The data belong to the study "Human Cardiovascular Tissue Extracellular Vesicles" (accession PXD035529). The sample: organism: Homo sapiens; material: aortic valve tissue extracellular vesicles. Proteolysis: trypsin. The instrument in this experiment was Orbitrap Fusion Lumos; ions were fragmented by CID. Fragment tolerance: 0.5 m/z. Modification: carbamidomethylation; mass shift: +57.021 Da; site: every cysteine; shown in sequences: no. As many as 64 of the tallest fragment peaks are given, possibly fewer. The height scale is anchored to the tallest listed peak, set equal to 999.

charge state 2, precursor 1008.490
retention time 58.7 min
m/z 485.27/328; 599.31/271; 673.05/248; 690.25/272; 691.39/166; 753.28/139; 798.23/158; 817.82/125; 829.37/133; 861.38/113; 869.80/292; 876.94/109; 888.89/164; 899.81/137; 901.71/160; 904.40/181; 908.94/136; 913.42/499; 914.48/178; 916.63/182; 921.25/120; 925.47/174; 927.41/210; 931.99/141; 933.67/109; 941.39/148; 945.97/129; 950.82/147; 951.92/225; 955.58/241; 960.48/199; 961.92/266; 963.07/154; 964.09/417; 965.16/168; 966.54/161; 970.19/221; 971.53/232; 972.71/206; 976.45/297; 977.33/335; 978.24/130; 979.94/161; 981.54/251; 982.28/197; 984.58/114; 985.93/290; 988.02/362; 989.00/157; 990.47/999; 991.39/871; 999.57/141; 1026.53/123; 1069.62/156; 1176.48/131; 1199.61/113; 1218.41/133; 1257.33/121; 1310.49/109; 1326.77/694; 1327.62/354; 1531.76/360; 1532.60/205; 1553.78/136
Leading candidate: DM[+31.9898]ALNIGNEIDAQNPQIK
ID confidence: very likely, 85%
Modifications: dioxidation on M2; Molecular formula: C83H138N24O32S; Monoisotopic mass: 2014.9630 Da; Matched intensity: 33%; Bond coverage: 8 of 17; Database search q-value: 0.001; Protein match: Synaptosomal-associated protein 23 (SNAP23, O00161); Species: Homo sapiens; Neutral mass: 2014.965 Da; Order taken from the database: D1-L4, N5-I6, G7-N8, A12-Q13, P15-K18
Annotation:
m/z 485.27/328 "y4"; 599.31/271 "y5"; 673.05/248 "unassigned"; 690.25/272 "b6"; 691.39/166 "unassigned"; 753.28/139 "unassigned"; 798.23/158 "unassigned"; 817.82/125 "unassigned"; 829.37/133 "unassigned"; 861.38/113 "b8"; 869.80/292 "unassigned"; 876.94/109 "unassigned"; 888.89/164 "unassigned"; 899.81/137 "unassigned"; 901.71/160 "unassigned"; 904.40/181 "unassigned"; 908.94/136 "unassigned"; 913.42/499 "y8"; 914.48/178 "y8 13C"; 916.63/182 "unassigned"; 921.25/120 "unassigned"; 925.47/174 "unassigned"; 927.41/210 "unassigned"; 931.99/141 "unassigned"; 933.67/109 "unassigned"; 941.39/148 "unassigned"; 945.97/129 "unassigned"; 950.82/147 "unassigned"; 951.92/225 "unassigned"; 955.58/241 "unassigned"; 960.48/199 "unassigned"; 961.92/266 "unassigned"; 963.07/154 "unassigned"; 964.09/417 "unassigned"; 965.16/168 "unassigned"; 966.54/161 "unassigned"; 970.19/221 "unassigned"; 971.53/232 "unassigned"; 972.71/206 "unassigned"; 976.45/297 "unassigned"; 977.33/335 "unassigned"; 978.24/130 "unassigned"; 979.94/161 "unassigned"; 981.54/251 "unassigned"; 982.28/197 "unassigned"; 984.58/114 "unassigned"; 985.93/290 "unassigned"; 988.02/362 "unassigned"; 989.00/157 "unassigned"; 990.47/999 "b9"; 991.39/871 "unassigned"; 999.57/141 "precursor-H2O++"; 1026.53/123 "y9"; 1069.62/156 "unassigned"; 1176.48/131 "unassigned"; 1199.61/113 "unassigned"; 1218.41/133 "b11"; 1257.33/121 "unassigned"; 1310.49/109 "unassigned"; 1326.77/694 "y12"; 1327.62/354 "y12 13C"; 1531.76/360 "b14"; 1532.60/205 "b14 13C"; 1553.78/136 "y14"